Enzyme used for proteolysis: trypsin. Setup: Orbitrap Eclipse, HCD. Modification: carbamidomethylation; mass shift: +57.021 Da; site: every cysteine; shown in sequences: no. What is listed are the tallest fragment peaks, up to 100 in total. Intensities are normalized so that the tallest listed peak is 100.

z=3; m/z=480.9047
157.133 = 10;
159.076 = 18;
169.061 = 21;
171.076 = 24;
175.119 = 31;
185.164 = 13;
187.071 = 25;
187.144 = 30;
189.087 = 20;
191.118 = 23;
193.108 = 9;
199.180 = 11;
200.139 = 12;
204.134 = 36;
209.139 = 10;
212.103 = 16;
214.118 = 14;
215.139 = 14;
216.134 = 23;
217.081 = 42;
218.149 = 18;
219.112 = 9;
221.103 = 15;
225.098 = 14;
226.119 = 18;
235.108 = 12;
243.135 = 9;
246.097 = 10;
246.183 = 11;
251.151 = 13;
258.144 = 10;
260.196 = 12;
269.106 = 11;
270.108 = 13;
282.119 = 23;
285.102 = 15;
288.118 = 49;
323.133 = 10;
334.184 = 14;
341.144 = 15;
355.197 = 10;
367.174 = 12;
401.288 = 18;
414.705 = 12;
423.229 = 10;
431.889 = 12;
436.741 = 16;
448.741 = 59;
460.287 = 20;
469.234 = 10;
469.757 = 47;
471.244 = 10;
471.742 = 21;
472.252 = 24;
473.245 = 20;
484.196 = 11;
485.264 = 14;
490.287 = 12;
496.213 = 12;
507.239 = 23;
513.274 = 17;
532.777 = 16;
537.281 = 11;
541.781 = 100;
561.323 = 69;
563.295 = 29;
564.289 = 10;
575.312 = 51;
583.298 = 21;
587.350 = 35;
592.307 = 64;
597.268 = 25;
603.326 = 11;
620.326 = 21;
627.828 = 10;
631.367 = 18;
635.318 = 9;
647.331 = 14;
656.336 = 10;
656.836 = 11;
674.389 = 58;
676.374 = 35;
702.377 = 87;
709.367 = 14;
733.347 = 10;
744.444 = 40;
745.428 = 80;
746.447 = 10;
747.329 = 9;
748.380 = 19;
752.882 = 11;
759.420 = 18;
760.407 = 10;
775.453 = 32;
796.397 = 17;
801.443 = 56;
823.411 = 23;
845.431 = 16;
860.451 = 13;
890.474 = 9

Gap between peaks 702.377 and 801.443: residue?
The gap is 99.066, which matches valine (V), residue mass 99.068.

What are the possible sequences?
EGATGSHVDGELLR
Certainty: firm

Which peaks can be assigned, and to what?
m/z 159.076: a2
m/z 169.061: b2-H2O
m/z 175.119: y1
m/z 187.071: b2
m/z 282.119: internal GSH
m/z 341.144: b4-H2O
m/z 401.288: y3
m/z 469.757: y8(2+)
m/z 513.274: y9(2+)
m/z 532.777: y10-H2O(2+)
m/z 541.781: y10(2+)
m/z 583.298: y11-H2O(2+)
m/z 587.350: y5
m/z 592.307: y11(2+)
m/z 627.828: y12(2+)
m/z 647.331: y13-H2O(2+)
m/z 656.336: y13(2+)
m/z 656.836: y13(2+) isotope
m/z 702.377: y6
m/z 801.443: y7

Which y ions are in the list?
y1, y3, y5, y6, y7, y8, y9, y10, y11, y12 and y13.